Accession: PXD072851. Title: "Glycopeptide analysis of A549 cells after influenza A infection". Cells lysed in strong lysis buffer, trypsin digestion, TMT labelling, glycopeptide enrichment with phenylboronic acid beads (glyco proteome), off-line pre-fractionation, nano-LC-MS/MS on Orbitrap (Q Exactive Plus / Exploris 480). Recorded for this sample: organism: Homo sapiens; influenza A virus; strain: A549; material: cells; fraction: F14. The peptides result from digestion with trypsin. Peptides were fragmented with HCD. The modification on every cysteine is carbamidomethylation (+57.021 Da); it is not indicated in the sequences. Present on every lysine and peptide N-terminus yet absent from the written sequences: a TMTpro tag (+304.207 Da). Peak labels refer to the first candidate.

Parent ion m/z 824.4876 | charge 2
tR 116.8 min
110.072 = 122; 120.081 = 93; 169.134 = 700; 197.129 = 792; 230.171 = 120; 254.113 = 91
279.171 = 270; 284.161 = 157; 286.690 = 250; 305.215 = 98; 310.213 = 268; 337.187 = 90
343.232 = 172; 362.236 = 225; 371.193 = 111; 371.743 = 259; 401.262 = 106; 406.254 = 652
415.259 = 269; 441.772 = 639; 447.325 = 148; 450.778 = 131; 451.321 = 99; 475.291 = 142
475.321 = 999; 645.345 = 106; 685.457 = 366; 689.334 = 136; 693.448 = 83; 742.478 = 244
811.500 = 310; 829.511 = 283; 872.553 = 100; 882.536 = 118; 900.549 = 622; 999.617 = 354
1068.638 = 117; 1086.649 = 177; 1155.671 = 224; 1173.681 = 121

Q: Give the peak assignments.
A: 279.171 = y2 | 475.291 = y4 | 362.236 = b1 | 475.321 = b2 | 685.457 = b4 | 742.478 = b5 | 829.511 = b6 | 900.549 = b7 | 999.617 = b8 | 1086.649 = b9 | 1173.681 = b10 | 811.500 = b6-H2O | 882.536 = b7-H2O | 1068.638 = b9-H2O | 1155.671 = b10-H2O | 447.325 = a2 | 872.553 = a7 | 169.134 = PV-CO internal | 197.129 = PV internal | 284.161 = SPV internal | 310.213 = PVL internal | 371.193 = VSSP internal | 120.081 = imm(F) | 305.215 = whole tag

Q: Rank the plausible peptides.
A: GLPLGSAVSSPVLF, probability 0.99

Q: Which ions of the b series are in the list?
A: b1, b2, b4, b5, b6, b7, b8, b9 and b10.

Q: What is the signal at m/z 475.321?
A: The ion at m/z 475.321 is b2, corresponding to the first 2 residues (GL), charge 1+.

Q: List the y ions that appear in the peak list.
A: y2 and y4.

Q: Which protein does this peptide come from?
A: Nuclear pore complex protein Nup133 (NUP133, Q8WUM0, Homo sapiens), residues 36 to 49.